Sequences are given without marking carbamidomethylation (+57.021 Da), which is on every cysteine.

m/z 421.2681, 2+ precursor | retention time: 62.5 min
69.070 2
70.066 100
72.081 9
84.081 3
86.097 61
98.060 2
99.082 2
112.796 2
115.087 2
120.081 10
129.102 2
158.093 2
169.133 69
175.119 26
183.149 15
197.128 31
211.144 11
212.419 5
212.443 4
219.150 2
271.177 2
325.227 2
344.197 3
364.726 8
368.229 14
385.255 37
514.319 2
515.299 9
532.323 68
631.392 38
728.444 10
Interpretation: IPVFPLR [near certain]
Modified residues: none; Calculated monoisotopic mass: 840.5222 Da; Error: -0.6 ppm; Share of listed intensity explained: 94%; Bond coverage: 5 of 6
Peaks accounted for: 175.119 is y(1), 385.255 is y(3), 532.323 is y(4), 631.392 is y(5), 728.444 is y(6), 364.726 is y(6)++, 211.144 is b(2), 158.093 is y(1)-NH3, 271.177 is y(2)-NH3, 368.229 is y(3)-NH3, 515.299 is y(4)-NH3, 183.149 is a(2), 169.133 is PV-CO internal, 197.128 is PV internal, 344.197 is PVF internal, 70.066 is immonium P, 72.081 is immonium V, 86.097 is immonium L/I, 120.081 is immonium F

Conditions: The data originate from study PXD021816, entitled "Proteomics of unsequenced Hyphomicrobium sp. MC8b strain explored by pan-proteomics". Sample origin: Hyphomicrobium sp. MC8b. Sample details: strain: MC8b; material: cells; medium: mineral minimal medium; time: exponential phase; genome: PRJEB40967. Digested with trypsin. Spectra from Q Exactive HF.